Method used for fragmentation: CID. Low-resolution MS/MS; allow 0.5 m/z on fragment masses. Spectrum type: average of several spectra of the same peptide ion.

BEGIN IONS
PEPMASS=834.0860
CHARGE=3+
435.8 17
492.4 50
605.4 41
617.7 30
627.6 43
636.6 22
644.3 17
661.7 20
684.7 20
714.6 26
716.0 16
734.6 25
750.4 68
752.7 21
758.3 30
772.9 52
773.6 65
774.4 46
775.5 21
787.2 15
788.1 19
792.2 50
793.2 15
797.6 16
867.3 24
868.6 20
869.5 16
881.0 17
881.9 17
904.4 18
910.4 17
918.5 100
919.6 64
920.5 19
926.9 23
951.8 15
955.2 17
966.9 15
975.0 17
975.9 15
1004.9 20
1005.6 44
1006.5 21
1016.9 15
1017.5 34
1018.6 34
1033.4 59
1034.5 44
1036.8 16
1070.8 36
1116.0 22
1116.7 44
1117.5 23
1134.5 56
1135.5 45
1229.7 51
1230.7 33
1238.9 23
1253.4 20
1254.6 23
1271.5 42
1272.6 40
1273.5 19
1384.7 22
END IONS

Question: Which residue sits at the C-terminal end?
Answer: Arginine, R.

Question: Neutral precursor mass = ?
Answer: It comes to 2499.236 Da, via (m/z − 1.00728) × 3.

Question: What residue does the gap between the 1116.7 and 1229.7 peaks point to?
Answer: Observed difference: 113.0. Matching residue: leucine or isoleucine (L/I). Residue mass: 113.1.

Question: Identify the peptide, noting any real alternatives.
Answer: [+229.1629]-FDLPAPFVLHTDC[+57.0215]PHYWR [firm, 99%]

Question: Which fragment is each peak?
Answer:
* 492.4 = b2+
* 605.4 = b3+
* 636.6 = y9++
* 644.3 = y4-NH3+
* 734.6 = b11++
* 758.3 = y5+
* 773.6 = b5+
* 792.2 = b12++
* 918.5 = y6+
* 919.6 = y6+ M+1
* 1004.9 = y16++
* 1017.5 = b7+
* 1033.4 = y7+
* 1034.5 = y7+ M+1
* 1070.8 = b16++
* 1116.7 = b8+
* 1117.5 = b8+ M+1
* 1134.5 = y8+
* 1135.5 = y8+ M+1
* 1229.7 = b9+
* 1230.7 = b9+ M+1
* 1271.5 = y9+
* 1272.6 = y9+ M+1
* 1384.7 = y10+

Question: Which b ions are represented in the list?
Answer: b2, b3, b5, b7, b8, b9, b11, b12 and b16.